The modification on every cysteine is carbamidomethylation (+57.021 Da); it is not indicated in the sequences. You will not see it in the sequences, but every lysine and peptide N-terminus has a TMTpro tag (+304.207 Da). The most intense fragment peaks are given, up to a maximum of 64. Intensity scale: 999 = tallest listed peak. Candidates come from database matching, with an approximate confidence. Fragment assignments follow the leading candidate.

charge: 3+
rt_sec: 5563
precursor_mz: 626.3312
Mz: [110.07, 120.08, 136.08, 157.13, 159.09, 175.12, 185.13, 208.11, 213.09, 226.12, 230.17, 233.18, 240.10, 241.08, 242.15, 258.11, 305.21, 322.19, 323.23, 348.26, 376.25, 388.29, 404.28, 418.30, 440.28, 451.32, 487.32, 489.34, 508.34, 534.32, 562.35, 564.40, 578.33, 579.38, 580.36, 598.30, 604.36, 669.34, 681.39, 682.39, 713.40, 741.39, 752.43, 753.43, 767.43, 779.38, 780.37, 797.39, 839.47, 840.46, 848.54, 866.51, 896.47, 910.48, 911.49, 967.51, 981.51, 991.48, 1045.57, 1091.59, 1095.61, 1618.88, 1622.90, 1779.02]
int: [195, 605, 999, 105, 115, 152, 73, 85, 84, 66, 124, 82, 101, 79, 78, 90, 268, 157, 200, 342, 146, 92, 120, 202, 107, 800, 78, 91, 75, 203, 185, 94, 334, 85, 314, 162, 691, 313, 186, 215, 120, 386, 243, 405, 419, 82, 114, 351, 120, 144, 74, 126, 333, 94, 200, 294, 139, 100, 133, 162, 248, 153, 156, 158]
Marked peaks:
  175.12 y1
  322.19 y2
  226.12 y3++
  598.30 y4
  669.34 y5
  797.39 y6
  910.48 y7
  981.51 y8
  376.25 b1
  489.34 b2
  604.36 b3
  767.43 b4
  896.47 b5
  967.51 b6
  779.38 y6-H2O
  780.37 y6-NH3
  348.26 a1
  157.13 int AL-CO
  185.13 int AL
  242.15 int LQ
  120.08 Imm-F
  136.08 Imm-Y
  305.21 tag ion
Best candidate: ALDYEALQAFEFR (confident, 99%)
Elemental formula: C81[13C]7H130N18[15N]2O25
Calculated mass: 1875.9692 Da
Precursor error: +1.4 ppm
Intensity explained: 46%
Bonds covered: 12 of 12
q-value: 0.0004
Measured neutral mass: 1875.972 Da

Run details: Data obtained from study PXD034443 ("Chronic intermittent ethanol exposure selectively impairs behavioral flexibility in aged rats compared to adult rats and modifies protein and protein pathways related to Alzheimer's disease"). Taxon: Rattus norvegicus. Experimental condition: material: hippocampus; time: aged (70 weeks old at start); tmt mix: ethanol gavage and water gavage rats; fraction: 1. enzyme=trypsin. Data acquired on Q Exactive HF.